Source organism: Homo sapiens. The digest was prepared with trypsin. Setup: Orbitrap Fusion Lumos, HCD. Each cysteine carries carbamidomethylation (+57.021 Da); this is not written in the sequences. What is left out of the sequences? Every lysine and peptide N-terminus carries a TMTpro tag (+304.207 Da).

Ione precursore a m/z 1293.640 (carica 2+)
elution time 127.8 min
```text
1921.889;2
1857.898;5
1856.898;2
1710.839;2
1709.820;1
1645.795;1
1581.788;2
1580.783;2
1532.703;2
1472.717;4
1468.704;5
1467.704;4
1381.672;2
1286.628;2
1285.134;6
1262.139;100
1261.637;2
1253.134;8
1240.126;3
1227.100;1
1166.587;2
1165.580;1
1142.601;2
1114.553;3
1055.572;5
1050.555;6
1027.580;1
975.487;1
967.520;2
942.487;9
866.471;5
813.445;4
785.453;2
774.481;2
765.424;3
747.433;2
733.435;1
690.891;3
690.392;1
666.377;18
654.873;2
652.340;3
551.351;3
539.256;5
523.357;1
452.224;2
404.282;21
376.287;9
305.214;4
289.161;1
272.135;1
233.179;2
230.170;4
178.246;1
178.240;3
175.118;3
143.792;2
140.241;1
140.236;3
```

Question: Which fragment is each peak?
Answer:
- 175.118: y1+
- 289.161: y2+
- 452.224: y3+
- 539.256: y4+
- 652.340: y5+
- 765.424: y6+
- 866.471: y7+
- 967.520: y8+
- 1114.553: y9+
- 404.282: b1+
- 551.351: b2+
- 666.377: b3+
- 813.445: b4+
- 942.487: b5+
- 1055.572: b6+
- 1142.601: b7+
- 1472.717: b10+
- 272.135: y2-NH3+
- 1050.555: y9-CH4SO+
- 1165.580: y10-CH4SO+
- 1467.704: y13-CH4SO+
- 1580.783: y14-CH4SO+
- 1709.820: y15-CH4SO+
- 1856.898: y16-CH4SO+
- 376.287: a1+
- 523.357: a2+
- 785.453: a4+
- 1027.580: a6+
- 1261.637: precursor-CH4SO++
- 1285.134: precursor-NH3++
- 305.214: tag ion
- 1468.704: y13-CH4SO+ isotope
- 1581.788: y14-CH4SO+ isotope

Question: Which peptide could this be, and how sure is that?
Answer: VFDFELSSQDM(ox)TTLLSYNR
ID confidence: almost certain
Also possible: nothing close

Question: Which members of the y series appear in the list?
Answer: y1, y2, y3, y4, y5, y6, y7, y8 and y9.

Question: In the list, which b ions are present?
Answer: b1, b2, b3, b4, b5, b6, b7 and b10.

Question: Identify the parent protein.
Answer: Aldo-keto reductase family 1 member B1 (AKR1B1, P15121), residues 276 to 294.